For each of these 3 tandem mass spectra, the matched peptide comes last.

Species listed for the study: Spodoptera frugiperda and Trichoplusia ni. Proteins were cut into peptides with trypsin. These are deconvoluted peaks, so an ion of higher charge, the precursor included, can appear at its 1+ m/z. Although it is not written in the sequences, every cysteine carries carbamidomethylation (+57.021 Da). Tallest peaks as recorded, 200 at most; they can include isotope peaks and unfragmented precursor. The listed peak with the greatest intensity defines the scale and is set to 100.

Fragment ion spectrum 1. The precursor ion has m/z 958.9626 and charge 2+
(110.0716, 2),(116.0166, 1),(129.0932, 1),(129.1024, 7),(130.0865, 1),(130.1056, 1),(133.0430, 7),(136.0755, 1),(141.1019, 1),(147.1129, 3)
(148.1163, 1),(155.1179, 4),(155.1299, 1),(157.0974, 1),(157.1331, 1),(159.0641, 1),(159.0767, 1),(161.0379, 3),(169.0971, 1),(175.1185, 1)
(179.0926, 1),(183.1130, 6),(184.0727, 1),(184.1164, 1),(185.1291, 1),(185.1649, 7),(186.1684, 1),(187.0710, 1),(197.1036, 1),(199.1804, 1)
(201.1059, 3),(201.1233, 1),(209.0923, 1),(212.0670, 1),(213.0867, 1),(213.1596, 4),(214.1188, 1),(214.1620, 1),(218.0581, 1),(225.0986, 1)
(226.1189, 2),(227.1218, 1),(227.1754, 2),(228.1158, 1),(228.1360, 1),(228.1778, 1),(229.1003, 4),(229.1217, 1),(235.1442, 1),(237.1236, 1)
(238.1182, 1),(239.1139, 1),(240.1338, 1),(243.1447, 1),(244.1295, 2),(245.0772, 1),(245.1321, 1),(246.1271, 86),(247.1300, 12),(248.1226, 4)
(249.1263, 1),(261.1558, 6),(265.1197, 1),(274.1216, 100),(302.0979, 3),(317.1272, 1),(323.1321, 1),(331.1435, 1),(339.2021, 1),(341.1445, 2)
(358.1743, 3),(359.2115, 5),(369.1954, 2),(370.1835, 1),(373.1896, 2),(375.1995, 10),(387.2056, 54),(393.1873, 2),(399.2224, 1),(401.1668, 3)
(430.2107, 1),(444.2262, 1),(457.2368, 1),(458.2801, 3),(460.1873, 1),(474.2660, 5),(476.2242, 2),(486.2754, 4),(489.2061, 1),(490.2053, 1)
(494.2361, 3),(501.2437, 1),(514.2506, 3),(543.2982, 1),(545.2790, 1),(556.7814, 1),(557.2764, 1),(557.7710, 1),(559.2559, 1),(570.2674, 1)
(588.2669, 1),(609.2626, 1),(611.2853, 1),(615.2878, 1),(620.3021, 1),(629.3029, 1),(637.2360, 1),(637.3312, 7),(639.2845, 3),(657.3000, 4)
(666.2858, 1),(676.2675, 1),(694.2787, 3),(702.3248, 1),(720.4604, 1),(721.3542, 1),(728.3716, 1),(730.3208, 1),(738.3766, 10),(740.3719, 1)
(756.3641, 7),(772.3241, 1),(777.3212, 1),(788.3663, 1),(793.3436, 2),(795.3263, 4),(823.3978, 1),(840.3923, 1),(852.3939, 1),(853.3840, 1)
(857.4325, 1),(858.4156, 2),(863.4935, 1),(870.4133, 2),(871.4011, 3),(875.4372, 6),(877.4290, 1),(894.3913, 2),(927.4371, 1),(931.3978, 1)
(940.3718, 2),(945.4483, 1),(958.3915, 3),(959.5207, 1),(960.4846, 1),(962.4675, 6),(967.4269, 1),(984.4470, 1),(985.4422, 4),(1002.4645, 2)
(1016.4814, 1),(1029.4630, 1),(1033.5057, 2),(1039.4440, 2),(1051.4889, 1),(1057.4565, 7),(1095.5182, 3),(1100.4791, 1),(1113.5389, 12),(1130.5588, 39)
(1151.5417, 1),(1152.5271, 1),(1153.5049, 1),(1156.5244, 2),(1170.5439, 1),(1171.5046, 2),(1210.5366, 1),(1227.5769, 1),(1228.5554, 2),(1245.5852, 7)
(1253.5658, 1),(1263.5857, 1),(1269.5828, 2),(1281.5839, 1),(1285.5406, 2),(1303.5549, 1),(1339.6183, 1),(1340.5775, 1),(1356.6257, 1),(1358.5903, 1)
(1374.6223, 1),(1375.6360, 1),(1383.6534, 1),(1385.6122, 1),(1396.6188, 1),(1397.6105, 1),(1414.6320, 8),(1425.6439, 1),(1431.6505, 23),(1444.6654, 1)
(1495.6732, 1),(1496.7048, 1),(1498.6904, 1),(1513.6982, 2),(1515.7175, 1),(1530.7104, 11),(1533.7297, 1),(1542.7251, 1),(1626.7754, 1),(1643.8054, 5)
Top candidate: CILVGEDPASHTYVNNK - near certain, 99%
Formula: C82H129N23O28S
Organism: Spodoptera frugiperda
Interpreted peaks: immonium H = 110.0716, y_1-H2O = 129.1024, y_1-NH3 = 130.0865, y_1-H2O iso1 = 130.1056, a_1 = 133.0430, immonium Y = 136.0755, internal-PA-CO = 141.1019, y_1 = 147.1129, y_1 iso1 = 148.1163, internal-VG = 157.0974, internal-AS = 159.0767, internal-PA = 169.0971, internal-LV-CO = 185.1649, internal-LV-CO iso1 = 186.1684, internal-GE = 187.0710, internal-SH-CO = 197.1036, internal-IL-CO = 199.1804, internal-DP = 213.0867, internal-LV = 213.1596, internal-VN = 214.1188, internal-LV iso1 = 214.1620, internal-SH = 225.0986, internal-IL = 227.1754, internal-IL iso1 = 228.1778, internal-TY-CO = 237.1236, internal-HT = 239.1139, y_2-H2O = 243.1447, y_2-NH3 = 244.1295, internal-ED = 245.0772, y_2-NH3 iso1 = 245.1321, a_2 = 246.1271, a_2 iso1 = 247.1300, y_2 = 261.1558, internal-TY = 265.1197, b_2 = 274.1216, internal-GED = 302.0979, y_3-NH3 = 358.1743, a_3 = 359.2115, b_3-H2O = 369.1954, y_3 = 375.1995, b_3 = 387.2056, internal-PASH = 393.1873, internal-LVGE = 399.2224, internal-VGED = 401.1668, y_4-NH3 = 457.2368, a_4 = 458.2801, y_4 = 474.2660, b_4 = 486.2754, internal-SHTY = 489.2061, internal-PASHT = 494.2361, internal-HTYV = 501.2437, b_5 = 543.2982, y_10-H2O 2+ = 556.7814, y_5-NH3 = 620.3021, y_5 = 637.3312, internal-PASHTY = 657.3000, y_6-NH3 = 721.3542, y_6 = 738.3766, y_7-H2O = 857.4325, y_7-NH3 = 858.4156, y_7 = 875.4372, y_8-NH3 = 945.4483, y_8 = 962.4675, y_9-NH3 = 1016.4814, y_9 = 1033.5057, y_10-NH3 = 1113.5389, y_10 = 1130.5588, y_11-H2O = 1227.5769, y_11-NH3 = 1228.5554, y_11 = 1245.5852, y_12-H2O = 1356.6257, y_12 = 1374.6223, y_12 iso1 = 1375.6360, y_13-NH3 = 1414.6320, b_13-H2O = 1425.6439, y_13 = 1431.6505, y_14-NH3 = 1513.6982, y_14 = 1530.7104, b_14 = 1542.7251, y_15-NH3 = 1626.7754, y_15 = 1643.8054

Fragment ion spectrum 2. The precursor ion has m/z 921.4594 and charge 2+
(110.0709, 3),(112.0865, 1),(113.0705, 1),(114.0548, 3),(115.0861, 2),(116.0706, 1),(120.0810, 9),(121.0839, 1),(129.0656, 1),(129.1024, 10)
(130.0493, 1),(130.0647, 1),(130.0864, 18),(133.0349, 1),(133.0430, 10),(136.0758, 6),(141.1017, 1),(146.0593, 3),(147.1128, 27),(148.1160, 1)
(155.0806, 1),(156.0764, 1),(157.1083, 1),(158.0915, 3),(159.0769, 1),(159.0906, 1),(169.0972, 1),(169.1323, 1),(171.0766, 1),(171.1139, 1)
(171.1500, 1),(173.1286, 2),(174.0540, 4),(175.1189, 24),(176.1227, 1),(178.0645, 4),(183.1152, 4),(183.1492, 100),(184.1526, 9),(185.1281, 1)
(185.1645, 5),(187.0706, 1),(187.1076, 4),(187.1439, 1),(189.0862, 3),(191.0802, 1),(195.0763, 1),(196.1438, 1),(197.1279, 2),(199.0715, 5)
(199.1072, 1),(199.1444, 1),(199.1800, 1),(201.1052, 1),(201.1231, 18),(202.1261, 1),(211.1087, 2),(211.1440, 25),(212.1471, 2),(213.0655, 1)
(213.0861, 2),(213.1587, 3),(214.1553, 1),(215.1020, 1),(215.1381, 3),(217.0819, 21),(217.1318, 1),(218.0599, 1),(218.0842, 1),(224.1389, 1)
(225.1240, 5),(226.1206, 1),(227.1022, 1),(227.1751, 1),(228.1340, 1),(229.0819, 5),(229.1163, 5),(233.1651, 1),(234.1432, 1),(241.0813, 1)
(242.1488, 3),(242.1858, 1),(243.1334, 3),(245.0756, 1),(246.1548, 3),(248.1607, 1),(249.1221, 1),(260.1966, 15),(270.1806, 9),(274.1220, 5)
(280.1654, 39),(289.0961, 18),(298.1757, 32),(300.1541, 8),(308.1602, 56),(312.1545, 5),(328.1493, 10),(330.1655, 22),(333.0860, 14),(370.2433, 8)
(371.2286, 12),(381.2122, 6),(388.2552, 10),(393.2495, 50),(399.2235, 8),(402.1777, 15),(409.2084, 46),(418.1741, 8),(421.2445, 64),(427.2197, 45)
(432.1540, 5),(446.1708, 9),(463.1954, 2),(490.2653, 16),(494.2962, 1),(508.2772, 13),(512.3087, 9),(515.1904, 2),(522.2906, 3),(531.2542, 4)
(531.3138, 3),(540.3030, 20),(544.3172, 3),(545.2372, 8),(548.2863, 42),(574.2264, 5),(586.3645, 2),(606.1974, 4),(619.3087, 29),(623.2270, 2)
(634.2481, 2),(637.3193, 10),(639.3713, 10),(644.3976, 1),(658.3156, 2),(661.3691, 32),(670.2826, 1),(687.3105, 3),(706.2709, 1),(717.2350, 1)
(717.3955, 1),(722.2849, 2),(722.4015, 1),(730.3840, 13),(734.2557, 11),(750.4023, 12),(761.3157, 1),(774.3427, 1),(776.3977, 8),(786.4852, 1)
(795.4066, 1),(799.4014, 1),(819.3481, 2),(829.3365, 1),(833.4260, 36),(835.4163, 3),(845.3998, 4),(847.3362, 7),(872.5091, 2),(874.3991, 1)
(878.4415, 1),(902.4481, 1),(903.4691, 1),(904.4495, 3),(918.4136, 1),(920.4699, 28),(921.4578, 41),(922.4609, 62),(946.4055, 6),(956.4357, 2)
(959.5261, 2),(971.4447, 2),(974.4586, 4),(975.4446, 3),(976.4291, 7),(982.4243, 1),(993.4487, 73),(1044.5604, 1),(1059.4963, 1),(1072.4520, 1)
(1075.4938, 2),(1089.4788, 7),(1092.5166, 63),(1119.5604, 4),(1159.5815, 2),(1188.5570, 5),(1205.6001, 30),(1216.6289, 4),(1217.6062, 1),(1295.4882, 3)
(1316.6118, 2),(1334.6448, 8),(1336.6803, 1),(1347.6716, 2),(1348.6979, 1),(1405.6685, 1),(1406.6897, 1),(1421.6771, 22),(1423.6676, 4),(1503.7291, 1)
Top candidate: [Gln->pyro-Glu]-QVPISEIVCGDICQIK - near certain, 99%
Formula: C79H132N20O26S2
Interpreted peaks: y_1-H2O = 129.1024, y_1-NH3 = 130.0864, immonium C(cam) = 133.0430, y_1 = 147.1128, y_1 iso1 = 148.1160, internal-VP-CO = 169.1323, internal-IS-CO = 173.1286, a_2 = 183.1152, internal-PI-CO = 183.1492, internal-PI-CO iso1 = 184.1526, internal-IV-CO = 185.1645, internal-SE-CO = 189.0862, internal-VP = 197.1279, internal-SE-H2O = 199.0715, internal-IS = 201.1231, internal-IS iso1 = 202.1261, b_2 = 211.1087, internal-PI = 211.1440, internal-PI iso1 = 212.1471, internal-IV = 213.1587, internal-QI-CO = 214.1553, internal-EI-CO = 215.1381, internal-SE = 217.0819, internal-CG = 218.0599, internal-SE iso1 = 218.0842, internal-EI-H2O = 225.1240, internal-DI = 229.1163, internal-QI = 242.1488, y_2-H2O = 242.1858, internal-EI = 243.1334, y_2 = 260.1966, internal-IC = 274.1220, a_3 = 280.1654, internal-CQ = 289.0961, internal-PIS = 298.1757, b_3 = 308.1602, internal-ISE-H2O = 312.1545, internal-ISE = 330.1655, internal-CGD = 333.0860, y_3-H2O = 370.2433, y_3-NH3 = 371.2286, y_3 = 388.2552, a_4 = 393.2495, internal-ICQ = 402.1777, b_4 = 421.2445, internal-PISE = 427.2197, internal-VCGD = 432.1540, internal-CGDI = 446.1708, b_5-H2O = 490.2653, b_5 = 508.2772, y_4-NH3 = 531.2542, internal-PISEI = 540.3030, y_4 = 548.2863, b_6-H2O = 619.3087, b_6 = 637.3193, internal-PISEIV = 639.3713, y_5 = 661.3691, b_7 = 750.4023, y_6 = 776.3977, y_7 = 833.4260, precursor 2+ = 921.4578, y_8-H2O = 975.4446, y_8-NH3 = 976.4291, y_8 = 993.4487, y_9-NH3 = 1075.4938, y_9 = 1092.5166, y_10 = 1205.6001, y_11 = 1334.6448, y_12 = 1421.6771

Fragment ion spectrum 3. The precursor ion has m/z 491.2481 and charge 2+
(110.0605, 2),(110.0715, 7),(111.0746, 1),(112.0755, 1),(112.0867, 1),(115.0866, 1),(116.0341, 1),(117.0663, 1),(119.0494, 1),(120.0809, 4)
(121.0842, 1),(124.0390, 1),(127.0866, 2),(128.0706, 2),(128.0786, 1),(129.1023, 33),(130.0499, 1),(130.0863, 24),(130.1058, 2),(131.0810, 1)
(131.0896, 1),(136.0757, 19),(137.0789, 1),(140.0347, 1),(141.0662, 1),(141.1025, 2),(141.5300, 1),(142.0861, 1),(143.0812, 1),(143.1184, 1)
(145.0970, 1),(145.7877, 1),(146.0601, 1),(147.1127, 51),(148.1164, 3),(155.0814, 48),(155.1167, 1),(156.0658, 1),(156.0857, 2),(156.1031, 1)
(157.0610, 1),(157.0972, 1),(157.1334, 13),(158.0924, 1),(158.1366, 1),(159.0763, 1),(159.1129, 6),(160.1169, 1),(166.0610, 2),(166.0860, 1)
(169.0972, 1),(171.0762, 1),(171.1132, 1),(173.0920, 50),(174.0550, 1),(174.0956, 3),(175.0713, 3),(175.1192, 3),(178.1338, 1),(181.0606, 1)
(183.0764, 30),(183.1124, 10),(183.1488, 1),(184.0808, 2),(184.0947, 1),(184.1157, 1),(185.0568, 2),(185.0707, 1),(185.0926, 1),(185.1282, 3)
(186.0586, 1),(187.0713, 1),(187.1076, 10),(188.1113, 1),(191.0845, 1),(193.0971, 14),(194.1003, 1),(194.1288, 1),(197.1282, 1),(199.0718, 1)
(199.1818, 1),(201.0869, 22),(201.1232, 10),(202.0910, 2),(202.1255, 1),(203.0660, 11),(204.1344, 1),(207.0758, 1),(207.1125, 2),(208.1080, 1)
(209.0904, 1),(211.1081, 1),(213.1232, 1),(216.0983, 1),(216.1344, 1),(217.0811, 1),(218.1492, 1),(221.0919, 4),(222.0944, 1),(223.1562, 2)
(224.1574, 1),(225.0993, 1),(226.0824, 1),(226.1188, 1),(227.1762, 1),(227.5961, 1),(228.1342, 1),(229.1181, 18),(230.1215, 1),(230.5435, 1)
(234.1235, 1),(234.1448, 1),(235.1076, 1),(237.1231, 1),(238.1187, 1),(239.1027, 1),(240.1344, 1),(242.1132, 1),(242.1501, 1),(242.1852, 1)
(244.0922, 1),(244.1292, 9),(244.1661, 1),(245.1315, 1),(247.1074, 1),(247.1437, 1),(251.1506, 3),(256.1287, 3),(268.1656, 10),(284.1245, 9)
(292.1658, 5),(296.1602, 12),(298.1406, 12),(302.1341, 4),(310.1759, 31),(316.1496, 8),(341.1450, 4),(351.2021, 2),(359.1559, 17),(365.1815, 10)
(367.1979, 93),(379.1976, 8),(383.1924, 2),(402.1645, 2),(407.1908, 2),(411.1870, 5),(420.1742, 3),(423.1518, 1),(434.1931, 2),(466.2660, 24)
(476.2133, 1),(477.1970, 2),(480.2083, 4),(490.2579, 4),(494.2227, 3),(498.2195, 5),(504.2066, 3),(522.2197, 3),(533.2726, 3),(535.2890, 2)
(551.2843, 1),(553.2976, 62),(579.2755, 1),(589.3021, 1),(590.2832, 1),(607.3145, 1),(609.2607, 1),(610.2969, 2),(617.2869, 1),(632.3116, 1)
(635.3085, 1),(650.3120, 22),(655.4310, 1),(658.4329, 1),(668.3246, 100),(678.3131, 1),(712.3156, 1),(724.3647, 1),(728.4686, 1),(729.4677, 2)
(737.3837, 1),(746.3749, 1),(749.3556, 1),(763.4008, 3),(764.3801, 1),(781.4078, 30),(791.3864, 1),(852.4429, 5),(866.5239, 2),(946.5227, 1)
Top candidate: EALDSVGYK - near certain, 99%
Formula: C43H68N10O16
Interpreted peaks: y_1-H2O = 129.1023, y_1-NH3 = 130.0863, y_1-H2O iso1 = 130.1058, y_1-NH3 iso1 = 131.0896, immonium Y = 136.0757, immonium Y iso1 = 137.0789, y_1 = 147.1127, y_1 iso1 = 148.1164, internal-VG = 157.0972, internal-AL-CO = 157.1334, internal-AL-CO iso1 = 158.1366, internal-SV-CO = 159.1129, internal-SV-CO iso1 = 160.1169, internal-SV-H2O = 169.0972, a_2 = 173.0920, a_2 iso1 = 174.0956, internal-DS-CO = 175.0713, b_2-H2O = 183.0764, b_2-H2O iso1 = 184.0808, internal-DS-H2O = 185.0568, internal-AL = 185.1282, internal-SV = 187.1076, internal-SV iso1 = 188.1113, internal-GY-CO = 193.0971, internal-GY-CO iso1 = 194.1003, b_2 = 201.0869, internal-LD-CO = 201.1232, b_2 iso1 = 202.0910, internal-LD-CO iso1 = 202.1255, internal-DS = 203.0660, internal-GY = 221.0919, internal-GY iso1 = 222.0944, internal-SVG-H2O = 226.1188, internal-LD = 229.1181, internal-LD iso1 = 230.1215, internal-SVG = 244.1292, internal-SVG iso1 = 245.1315, internal-DSV-H2O = 284.1245, y_2-H2O = 292.1658, b_3-H2O = 296.1602, internal-LDS-H2O = 298.1406, internal-DSV = 302.1341, y_2 = 310.1759, internal-LDS = 316.1496, internal-DSVG = 359.1559, y_3 = 367.1979, internal-SVGY = 407.1908, b_4-H2O = 411.1870, y_4 = 466.2660, b_5-H2O = 498.2195, y_5-H2O = 535.2890, y_5 = 553.2976, y_6-H2O = 650.3120, y_6 = 668.3246, y_7-H2O = 763.4008, y_7-NH3 = 764.3801, y_7 = 781.4078, y_8 = 852.4429